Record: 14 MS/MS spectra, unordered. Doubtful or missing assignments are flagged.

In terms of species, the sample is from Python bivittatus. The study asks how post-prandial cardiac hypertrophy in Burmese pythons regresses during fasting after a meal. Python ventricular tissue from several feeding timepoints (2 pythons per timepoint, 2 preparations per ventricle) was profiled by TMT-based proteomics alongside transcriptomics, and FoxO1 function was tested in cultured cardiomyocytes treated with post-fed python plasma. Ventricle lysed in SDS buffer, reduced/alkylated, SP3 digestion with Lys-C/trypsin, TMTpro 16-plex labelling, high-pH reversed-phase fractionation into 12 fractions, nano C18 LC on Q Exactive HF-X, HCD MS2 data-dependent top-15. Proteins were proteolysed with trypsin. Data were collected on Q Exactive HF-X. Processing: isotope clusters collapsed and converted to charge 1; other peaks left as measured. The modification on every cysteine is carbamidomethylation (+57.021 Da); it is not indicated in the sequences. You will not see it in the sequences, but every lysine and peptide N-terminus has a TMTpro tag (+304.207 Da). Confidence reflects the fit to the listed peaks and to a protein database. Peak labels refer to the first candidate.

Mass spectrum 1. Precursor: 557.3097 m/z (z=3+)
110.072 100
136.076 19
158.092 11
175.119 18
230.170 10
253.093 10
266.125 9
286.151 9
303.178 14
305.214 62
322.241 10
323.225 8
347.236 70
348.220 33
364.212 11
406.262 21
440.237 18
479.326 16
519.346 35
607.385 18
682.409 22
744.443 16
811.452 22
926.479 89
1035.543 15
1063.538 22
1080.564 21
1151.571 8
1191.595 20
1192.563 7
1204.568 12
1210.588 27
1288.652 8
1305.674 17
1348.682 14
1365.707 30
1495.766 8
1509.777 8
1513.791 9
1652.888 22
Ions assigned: no ion series assigned
Candidate: unknown

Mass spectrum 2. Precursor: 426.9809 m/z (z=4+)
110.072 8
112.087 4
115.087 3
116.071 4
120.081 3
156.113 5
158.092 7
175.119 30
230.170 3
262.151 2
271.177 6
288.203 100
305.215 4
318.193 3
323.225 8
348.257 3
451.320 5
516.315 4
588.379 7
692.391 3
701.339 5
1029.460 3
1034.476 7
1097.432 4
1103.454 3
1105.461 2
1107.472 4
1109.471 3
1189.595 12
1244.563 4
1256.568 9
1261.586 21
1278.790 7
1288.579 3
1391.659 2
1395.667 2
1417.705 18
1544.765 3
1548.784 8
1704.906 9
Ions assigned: no ion series assigned
Candidate: no peptide assigned

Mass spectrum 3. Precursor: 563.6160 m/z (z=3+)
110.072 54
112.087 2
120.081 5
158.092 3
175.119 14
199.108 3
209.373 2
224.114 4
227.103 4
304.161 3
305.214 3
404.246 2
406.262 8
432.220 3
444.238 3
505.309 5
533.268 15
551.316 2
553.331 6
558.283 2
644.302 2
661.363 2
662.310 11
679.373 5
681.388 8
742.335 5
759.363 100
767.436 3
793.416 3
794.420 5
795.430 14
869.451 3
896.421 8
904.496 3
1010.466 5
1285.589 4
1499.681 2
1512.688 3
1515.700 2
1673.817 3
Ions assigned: no ion series assigned
Candidate: no peptide assigned

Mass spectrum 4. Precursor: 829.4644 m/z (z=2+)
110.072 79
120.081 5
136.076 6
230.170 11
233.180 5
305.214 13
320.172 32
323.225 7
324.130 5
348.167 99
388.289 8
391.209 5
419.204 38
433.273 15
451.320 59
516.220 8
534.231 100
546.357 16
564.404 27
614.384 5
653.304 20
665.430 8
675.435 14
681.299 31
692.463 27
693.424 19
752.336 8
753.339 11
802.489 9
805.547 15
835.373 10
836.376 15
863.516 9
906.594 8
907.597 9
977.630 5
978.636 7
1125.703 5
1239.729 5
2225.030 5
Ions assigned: no ion series assigned
Candidate: no peptide assigned

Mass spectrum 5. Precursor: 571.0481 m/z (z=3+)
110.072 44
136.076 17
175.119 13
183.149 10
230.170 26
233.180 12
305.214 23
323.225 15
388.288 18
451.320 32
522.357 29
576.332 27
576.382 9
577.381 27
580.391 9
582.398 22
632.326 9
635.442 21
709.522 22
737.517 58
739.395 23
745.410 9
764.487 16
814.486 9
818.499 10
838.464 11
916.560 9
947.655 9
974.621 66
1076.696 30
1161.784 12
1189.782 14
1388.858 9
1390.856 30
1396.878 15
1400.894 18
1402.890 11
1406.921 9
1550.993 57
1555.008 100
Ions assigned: y1 +K (451.320), y2 +A (522.357), y3 +I (635.442), y4 +E (764.487), y6 +PI (974.621), b1 +K (737.517), b3 +PI (947.655), b4 +E (1076.696), b5 +I (1189.782), a1 (709.522), a5 (1161.784), cleaved tag (305.214)
Candidate: KPIEIAK
Probability correct: 0.85
Runners-up: none
Elemental formula: C61[13C]21H142N12[15N]6O19
Monoisotopic mass: 1710.1225 Da

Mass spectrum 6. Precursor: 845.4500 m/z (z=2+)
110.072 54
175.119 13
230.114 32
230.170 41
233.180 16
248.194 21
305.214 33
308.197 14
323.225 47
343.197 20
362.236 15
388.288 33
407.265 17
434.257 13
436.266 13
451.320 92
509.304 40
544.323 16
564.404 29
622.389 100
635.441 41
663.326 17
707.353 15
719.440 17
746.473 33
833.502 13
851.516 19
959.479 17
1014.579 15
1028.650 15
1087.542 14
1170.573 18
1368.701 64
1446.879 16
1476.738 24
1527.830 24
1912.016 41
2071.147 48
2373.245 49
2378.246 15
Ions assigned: no ion series assigned
Candidate: unidentified

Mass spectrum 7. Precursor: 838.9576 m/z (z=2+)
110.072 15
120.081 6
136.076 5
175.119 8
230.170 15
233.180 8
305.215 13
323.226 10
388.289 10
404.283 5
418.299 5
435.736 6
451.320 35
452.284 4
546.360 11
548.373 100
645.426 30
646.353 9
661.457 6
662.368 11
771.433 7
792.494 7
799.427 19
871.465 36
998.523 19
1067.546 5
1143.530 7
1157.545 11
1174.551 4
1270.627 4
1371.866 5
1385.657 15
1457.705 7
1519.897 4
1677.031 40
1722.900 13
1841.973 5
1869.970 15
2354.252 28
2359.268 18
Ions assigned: no ion series assigned
Candidate: none found

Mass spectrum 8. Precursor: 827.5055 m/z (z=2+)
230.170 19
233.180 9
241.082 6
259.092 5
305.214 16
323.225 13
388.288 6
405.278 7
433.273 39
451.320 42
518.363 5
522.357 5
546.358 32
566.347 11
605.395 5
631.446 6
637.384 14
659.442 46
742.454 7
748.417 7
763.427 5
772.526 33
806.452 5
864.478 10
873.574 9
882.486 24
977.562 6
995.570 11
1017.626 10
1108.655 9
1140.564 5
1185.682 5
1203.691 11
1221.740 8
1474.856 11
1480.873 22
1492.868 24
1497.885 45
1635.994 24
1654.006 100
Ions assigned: y1 +K (451.320), y2 +A (522.357), y6 (882.486), y7 +L (995.570), y8 +I (1108.655), b2 +LQ (546.358), b3 +I (659.442), b4 +L (772.526), b9 (1203.691), y6-H2O (864.478), y7-H2O (977.562), b9-H2O (1185.682), a2 (518.363), a3 (631.446), precursor (1654.006), cleaved tag (305.214)
Candidate: LQILSDASAK
Probability correct: 0.65
Runners-up: QLILSDASAK 0.20

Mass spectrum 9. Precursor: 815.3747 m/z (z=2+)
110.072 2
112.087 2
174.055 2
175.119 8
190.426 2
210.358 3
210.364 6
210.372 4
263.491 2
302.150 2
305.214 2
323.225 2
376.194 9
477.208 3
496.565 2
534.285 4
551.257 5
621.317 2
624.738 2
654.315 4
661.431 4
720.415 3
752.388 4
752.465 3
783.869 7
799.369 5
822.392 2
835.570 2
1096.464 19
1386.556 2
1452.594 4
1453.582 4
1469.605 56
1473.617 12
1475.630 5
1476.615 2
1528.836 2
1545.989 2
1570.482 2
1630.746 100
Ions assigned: no ion series assigned
Candidate: unidentified

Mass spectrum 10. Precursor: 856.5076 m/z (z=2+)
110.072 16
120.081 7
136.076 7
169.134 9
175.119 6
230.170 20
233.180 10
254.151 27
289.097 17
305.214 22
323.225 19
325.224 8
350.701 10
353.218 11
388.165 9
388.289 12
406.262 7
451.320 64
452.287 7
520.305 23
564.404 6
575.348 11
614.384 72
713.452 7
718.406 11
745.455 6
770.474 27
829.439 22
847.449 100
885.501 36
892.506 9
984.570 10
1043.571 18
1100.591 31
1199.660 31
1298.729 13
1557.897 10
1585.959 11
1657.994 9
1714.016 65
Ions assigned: y1 +K (451.320), y2 +I (564.404), cleaved tag (305.214)
Candidate: DTNILSEAIK
Probability correct: 0.35
Runners-up: none

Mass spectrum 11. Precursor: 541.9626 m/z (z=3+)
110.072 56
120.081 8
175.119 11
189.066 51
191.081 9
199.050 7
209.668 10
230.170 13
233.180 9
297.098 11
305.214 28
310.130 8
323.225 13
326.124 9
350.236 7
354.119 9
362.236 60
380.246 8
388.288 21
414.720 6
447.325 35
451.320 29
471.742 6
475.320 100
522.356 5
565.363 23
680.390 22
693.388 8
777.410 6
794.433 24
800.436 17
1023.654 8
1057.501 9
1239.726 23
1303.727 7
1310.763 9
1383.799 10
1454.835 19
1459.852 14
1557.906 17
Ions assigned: no ion series assigned
Candidate: unidentified

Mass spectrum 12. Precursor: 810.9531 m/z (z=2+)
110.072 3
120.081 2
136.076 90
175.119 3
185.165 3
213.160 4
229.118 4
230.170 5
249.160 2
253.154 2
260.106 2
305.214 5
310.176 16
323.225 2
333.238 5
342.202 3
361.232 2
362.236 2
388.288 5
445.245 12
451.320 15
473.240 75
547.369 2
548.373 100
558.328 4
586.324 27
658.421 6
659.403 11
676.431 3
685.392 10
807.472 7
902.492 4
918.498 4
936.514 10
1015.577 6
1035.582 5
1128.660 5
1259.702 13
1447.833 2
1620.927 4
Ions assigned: no ion series assigned
Candidate: unknown

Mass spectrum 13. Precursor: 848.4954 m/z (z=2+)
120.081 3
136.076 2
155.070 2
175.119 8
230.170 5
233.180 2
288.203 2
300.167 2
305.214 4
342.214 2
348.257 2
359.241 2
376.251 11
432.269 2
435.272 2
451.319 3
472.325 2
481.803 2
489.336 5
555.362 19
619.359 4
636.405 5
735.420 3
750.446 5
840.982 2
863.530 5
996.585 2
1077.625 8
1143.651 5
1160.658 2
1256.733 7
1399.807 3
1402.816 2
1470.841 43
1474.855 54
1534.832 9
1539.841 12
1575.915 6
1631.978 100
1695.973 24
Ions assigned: y1 +R (175.119), y2 +L (288.203), y3 +A (359.241), y4 +I (472.325), y5 +M(ox) (619.359), b1 +A (376.251), b2 +L (489.336), b3 +F (636.405), b4 +N (750.446), b5 +L (863.530), b7 +VD (1077.625), y3-NH3 (342.214), y5-CH4SO (555.362), y9-CH4SO (996.585), y10-CH4SO (1143.651), y11-CH4SO (1256.733), b8-CH4SO (1160.658), a1 (348.257), precursor (1695.973), imm(F) (120.081), cleaved tag (305.214)
Candidate: ALFNLVDM(ox)IALR
Probability correct: 0.99
Runners-up: none
Elemental formula: C71[13C]7H131N17[15N]2O20S
Monoisotopic mass: 1694.9714 Da

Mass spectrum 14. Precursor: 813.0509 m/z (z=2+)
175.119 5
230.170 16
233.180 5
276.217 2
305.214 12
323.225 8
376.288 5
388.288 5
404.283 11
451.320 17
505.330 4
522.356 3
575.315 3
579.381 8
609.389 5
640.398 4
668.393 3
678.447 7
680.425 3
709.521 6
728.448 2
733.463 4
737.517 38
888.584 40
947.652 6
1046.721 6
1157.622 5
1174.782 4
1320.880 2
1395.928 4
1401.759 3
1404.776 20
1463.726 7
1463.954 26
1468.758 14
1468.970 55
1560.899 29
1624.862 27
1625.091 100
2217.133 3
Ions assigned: no ion series assigned
Candidate: unknown